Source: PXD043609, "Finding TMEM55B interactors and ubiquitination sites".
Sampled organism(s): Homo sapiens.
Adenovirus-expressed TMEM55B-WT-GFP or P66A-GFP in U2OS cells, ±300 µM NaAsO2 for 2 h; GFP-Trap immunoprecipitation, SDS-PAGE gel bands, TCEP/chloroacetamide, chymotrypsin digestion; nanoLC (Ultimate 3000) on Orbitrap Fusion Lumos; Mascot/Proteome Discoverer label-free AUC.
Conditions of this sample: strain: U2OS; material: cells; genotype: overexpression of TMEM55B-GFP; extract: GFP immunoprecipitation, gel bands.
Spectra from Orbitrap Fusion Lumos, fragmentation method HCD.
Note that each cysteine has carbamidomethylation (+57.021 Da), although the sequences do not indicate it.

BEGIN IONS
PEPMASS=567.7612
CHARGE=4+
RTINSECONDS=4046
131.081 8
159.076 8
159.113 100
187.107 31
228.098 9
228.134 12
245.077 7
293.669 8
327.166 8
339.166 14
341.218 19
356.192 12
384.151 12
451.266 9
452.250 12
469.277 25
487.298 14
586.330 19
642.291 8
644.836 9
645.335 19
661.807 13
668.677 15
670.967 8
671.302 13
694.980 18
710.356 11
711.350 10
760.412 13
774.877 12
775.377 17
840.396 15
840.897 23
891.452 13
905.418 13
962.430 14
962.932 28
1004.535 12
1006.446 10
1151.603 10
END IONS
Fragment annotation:
131.081  int(AS-CO)
159.076  int(AS)
159.113  a_2
187.107  b_2
245.077  int(DE)
327.166  b_4-H2O
487.298  y_4
644.836  y_10 2+
670.967  y_16 3+
671.302  y_16 3+ M+1
710.356  y_11 2+
760.412  y_6
774.877  y_12 2+
775.377  y_12 2+ M+1
840.396  y_13 2+
840.897  y_13 2+ M+1
891.452  y_7
962.430  y_15 2+
962.932  y_15 2+ M+1
1004.535  y_8
1151.603  y_9
Proposed peptide: SVASDEMEMHFIMCLSKPR (very high)
Elemental formula: C95H154N26O30S4
Theoretical neutral mass: 2267.0207 Da
Bonds covered: 12 of 18
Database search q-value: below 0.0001
Protein match: E3 ubiquitin-protein ligase ZNRF1 (ZNRF1, Q8ND25)
Taxon: Homo sapiens